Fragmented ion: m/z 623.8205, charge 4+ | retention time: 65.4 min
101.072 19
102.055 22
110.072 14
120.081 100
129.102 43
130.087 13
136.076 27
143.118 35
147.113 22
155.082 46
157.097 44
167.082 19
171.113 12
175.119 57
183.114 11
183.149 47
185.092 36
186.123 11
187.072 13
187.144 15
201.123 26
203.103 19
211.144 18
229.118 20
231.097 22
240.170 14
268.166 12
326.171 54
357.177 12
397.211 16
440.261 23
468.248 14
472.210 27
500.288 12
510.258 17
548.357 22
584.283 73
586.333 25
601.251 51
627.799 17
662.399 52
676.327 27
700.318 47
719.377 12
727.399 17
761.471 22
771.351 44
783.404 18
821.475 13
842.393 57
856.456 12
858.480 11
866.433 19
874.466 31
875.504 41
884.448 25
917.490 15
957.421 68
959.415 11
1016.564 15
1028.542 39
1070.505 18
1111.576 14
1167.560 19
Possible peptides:
1) KLLQDEFPGIPSPLDAAVEC[+57.0215]HR - almost certain, 99%
PTMs: carbamidomethylation on C20
Theoretical neutral mass: 2491.2529 Da
Precursor mass error: -0.0 ppm
From protein: Hemopexin (HPX, P02790)
Residues: 130-151
Species: Homo sapiens
Residues the ladder does not order: K1-E6, P8-G9, C20-H21
Peak assignments: Imm-Q (101.072) | Imm-E (102.055) | Imm-H (110.072) | Imm-F (120.081) | internal GI-28 (143.118) | internal PG (155.082) | internal PS-28 (157.097) | internal PS-18 (167.082) | internal GI (171.113) | y1 (175.119) | internal IP-28 (183.149) | internal PS (185.092) | internal DA (187.072) | internal LD-28 (201.123) | internal IP (211.144) | internal LD (229.118) | internal PGI (268.166) | internal PLD (326.171) | internal LQD (357.177) | internal PLDA (397.211) | internal PLDAA (468.248) | y3 (472.210) | internal PSPLD (510.258) | y10^2 (584.283) | y4 (601.251) | y11^2 (627.799) | y12^2 (676.327) | y5 (700.318) | b6 (727.399) | y6 (771.351) | y7 (842.393) | b7-18 (856.456) | b7 (874.466) | y8 (957.421) | b9 (1028.542) | y9 (1070.505) | y10 (1167.560)

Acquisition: Taxonomy: Homo sapiens. Conditions of this sample: material: PBMC culture supernatant; treatment: inflammatory stimulation plus dexamethasone; method: Q Exactive LC-MS/MS. The fragmentation method was HCD.